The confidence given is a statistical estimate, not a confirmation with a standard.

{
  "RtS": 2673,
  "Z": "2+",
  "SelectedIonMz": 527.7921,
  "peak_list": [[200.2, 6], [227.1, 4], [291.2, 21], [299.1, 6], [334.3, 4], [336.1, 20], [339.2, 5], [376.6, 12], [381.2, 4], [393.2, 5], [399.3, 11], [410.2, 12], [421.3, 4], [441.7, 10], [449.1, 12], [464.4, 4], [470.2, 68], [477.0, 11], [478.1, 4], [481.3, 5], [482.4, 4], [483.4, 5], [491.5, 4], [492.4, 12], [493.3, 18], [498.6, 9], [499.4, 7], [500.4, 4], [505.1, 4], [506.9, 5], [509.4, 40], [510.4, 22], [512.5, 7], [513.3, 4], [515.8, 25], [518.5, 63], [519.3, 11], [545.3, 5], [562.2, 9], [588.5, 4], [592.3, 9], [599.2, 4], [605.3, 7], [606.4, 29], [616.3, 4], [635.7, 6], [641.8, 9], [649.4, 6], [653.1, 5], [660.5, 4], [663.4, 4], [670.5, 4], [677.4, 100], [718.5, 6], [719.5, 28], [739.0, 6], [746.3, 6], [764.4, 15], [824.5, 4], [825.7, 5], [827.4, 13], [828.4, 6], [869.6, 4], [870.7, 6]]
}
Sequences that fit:
- DGYLLSDK[+8.0142]K[+8.0142] (99%)
Modified residues: a heavy SILAC label on K8 and a heavy SILAC label on K9 | Elemental formula: C34[13C]12H75N7[15N]4O16 | Precursor error: +1.8 ppm | Explained intensity: 39% | Bonds covered: 6 of 8 | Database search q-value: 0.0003 | Protein's organism: Staphylococcus aureus | Measured neutral mass: 1053.570 Da | Order not fixed by the main ion series: G2-Y3
Ion assignments: 291.2 -> y2 | 493.3 -> y4 | 606.4 -> y5 | 719.5 -> y6 | 470.2 -> y8 2+ | 336.1 -> b3 | 449.1 -> b4 | 562.2 -> b5 | 649.4 -> b6 | 764.4 -> b7 | 746.3 -> b7-H2O | 441.7 -> y7 2+ or b8-H2O 2+ | 518.5 -> p-H2O 2+

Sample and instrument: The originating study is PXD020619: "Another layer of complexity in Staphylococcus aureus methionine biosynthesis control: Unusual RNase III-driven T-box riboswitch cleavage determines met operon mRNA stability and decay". Sample from Staphylococcus aureus subsp. aureus str. Newman. Cleavage enzyme: trypsin. MS2 fragmentation method: CID. Low-resolution MS/MS; allow 0.5 m/z on fragment masses.